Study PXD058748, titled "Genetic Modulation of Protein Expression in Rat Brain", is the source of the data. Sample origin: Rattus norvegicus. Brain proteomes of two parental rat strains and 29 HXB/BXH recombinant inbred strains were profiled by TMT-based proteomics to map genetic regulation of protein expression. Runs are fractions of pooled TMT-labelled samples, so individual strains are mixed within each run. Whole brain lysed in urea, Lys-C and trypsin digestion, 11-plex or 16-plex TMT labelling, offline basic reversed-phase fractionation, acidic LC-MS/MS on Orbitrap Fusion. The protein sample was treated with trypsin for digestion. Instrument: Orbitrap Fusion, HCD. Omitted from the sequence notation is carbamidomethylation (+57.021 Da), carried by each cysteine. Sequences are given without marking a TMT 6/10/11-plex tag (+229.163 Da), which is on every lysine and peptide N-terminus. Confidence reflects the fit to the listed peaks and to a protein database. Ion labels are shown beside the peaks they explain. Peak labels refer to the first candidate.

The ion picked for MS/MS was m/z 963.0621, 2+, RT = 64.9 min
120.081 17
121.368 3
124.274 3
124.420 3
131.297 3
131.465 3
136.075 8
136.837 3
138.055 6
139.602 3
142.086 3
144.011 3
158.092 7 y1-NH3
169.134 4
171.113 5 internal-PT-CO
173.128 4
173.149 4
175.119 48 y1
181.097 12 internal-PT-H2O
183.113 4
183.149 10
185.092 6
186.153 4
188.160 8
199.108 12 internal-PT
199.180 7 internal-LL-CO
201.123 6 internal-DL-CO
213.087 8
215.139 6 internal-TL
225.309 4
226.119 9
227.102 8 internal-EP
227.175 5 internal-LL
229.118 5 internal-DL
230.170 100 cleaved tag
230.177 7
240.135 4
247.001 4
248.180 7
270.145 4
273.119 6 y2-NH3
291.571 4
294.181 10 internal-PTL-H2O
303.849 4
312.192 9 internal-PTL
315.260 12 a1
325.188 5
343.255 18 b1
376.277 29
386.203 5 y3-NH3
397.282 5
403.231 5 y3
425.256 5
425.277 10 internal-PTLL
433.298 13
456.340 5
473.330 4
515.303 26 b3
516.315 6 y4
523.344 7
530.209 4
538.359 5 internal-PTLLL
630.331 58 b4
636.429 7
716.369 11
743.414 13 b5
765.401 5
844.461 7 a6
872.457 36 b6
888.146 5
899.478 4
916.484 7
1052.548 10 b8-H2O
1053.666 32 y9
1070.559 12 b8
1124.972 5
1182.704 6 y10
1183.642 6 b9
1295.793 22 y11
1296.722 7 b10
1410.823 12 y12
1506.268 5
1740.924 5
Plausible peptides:
  LGDDLEPTLLLLLDR (confidence 99%)
Calculated mass: 1924.1084 Da
Mass error: +0.7 ppm
Matched intensity: 66%
Bonds covered: 11 of 14
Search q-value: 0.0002
Taxon: Rattus norvegicus
Measured neutral mass: 1924.110 Da